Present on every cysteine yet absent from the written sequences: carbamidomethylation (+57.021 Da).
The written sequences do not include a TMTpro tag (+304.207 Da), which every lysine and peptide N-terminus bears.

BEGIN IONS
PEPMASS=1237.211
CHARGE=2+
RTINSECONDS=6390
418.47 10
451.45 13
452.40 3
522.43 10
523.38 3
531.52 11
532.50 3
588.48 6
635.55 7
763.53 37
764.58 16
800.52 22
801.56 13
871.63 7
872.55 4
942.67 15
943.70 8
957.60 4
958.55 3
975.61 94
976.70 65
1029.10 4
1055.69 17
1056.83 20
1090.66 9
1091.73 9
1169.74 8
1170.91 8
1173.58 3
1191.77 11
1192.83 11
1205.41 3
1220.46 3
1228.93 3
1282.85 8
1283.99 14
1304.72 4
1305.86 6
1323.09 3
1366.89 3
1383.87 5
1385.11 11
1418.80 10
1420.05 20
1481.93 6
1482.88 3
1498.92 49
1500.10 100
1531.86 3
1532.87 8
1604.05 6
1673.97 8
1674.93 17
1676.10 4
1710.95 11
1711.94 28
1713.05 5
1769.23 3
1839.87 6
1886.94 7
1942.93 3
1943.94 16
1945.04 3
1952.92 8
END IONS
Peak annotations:
y1+ +K: 451.45
y2+ +A: 522.43
y3+ +L: 635.55
y5+ +GA: 763.53
y7+ +PD: 975.61
y8+ +D: 1090.66
y9+ +T: 1191.77
y10+ +L: 1304.72
y11+ +N: 1418.80
y12+ +I: 1531.86
y14+ +AA: 1673.97
b1+ +L: 418.47
b2+ +L: 531.52
b3+ +G: 588.48
b5+ +PD: 800.52
b6+ +A: 871.63
b7+ +A: 942.67
b8+ +I: 1055.69
b9+ +N: 1169.74
b10+ +L: 1282.85
b11+ +T: 1383.87
b12+ +D: 1498.92
b14+ +PD: 1710.95
y7-H2O+: 957.60
b11-NH3+: 1366.89
b12-NH3+: 1481.93
y1+ isotope: 452.40
y2+ isotope: 523.38
b2+ isotope: 532.50
y5+ isotope: 764.58
b5+ isotope: 801.56
b6+ isotope: 872.55
y7+ isotope: 976.70
b12-NH3+ isotope: 1482.88
Sequence: LLGPDAAINLTDPDGALAK
P(correct): 0.99
Other contenders: n/a
Elemental formula: C98[13C]14H187N23[15N]4O34
Monoisotopic mass: 2472.4085 Da
Intensity explained: 59%
Species: Homo sapiens
Neutral mass: 2472.407 Da

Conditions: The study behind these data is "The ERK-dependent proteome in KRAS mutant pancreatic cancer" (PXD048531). Sample origin: Homo sapiens. Peptides were generated by digestion with trypsin. MS2 spectra: CID, acquired on Orbitrap Fusion Lumos. Fragment tolerance: 0.5 m/z.